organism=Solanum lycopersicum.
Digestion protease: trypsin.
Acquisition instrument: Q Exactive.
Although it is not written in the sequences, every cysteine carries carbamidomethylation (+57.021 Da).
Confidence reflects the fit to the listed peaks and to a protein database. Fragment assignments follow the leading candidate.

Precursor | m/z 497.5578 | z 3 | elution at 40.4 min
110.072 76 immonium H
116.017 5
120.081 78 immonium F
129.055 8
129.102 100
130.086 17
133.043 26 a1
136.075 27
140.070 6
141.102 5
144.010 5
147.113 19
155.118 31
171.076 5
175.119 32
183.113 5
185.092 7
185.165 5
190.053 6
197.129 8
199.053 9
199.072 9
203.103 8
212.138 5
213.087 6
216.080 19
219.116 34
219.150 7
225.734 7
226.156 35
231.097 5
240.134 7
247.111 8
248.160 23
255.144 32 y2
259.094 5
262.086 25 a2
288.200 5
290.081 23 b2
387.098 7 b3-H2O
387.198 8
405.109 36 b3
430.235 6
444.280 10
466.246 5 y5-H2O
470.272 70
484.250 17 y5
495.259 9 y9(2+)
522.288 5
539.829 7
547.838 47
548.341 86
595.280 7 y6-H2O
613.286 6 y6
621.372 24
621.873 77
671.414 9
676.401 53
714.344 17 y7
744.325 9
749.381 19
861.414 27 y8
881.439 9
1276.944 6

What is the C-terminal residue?
V, valine.

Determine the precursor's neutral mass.
Neutral mass: 1489.652 Da; formula: (m/z − 1.00728) × 3.

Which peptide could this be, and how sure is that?
CEDPKFTEGTAHV (firm)

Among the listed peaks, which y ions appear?
y2, y5, y6, y7, y8 and y9.